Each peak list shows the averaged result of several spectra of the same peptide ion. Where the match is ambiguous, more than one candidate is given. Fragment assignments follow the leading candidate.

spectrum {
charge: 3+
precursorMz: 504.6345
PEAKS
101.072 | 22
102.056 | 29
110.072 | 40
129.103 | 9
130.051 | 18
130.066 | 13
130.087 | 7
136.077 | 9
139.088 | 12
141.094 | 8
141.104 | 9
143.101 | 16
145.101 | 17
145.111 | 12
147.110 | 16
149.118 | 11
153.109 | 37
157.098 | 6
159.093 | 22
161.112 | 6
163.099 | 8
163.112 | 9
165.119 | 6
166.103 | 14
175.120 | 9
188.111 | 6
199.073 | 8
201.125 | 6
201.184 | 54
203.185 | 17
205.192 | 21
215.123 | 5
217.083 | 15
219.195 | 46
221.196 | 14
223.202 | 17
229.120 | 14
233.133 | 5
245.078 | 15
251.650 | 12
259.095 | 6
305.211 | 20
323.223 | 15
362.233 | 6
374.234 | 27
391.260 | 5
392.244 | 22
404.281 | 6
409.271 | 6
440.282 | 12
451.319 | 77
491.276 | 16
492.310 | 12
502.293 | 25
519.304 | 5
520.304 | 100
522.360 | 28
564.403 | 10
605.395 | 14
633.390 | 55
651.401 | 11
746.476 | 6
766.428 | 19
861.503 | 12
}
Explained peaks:
  451.319 y1 +K[+304.2054]
  522.360 y2 +A
  651.401 y3 +E
  766.428 y4 +D
  392.244 b1 +[+304.2054]-S
  520.304 b2 +Q
  633.390 b3 +I
  746.476 b4 +L
  861.503 b5 +D
  502.293 b2-18
  492.310 a2
  605.395 a3
  101.072 imm(Q)
  102.056 imm(E)
  305.211 whole tag
Candidate: [+304.2054]-SQILDEAK[+304.2054] [99%]
Theoretical neutral mass: 1510.8816 Da
Matched intensity: 40%
From protein: ATP synthase subunit b (atpF, P0ABA0)
Protein positions: 84-91
Stretches of unproven order: none

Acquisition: Origin (species): Escherichia coli. Fragmentation was done with HCD.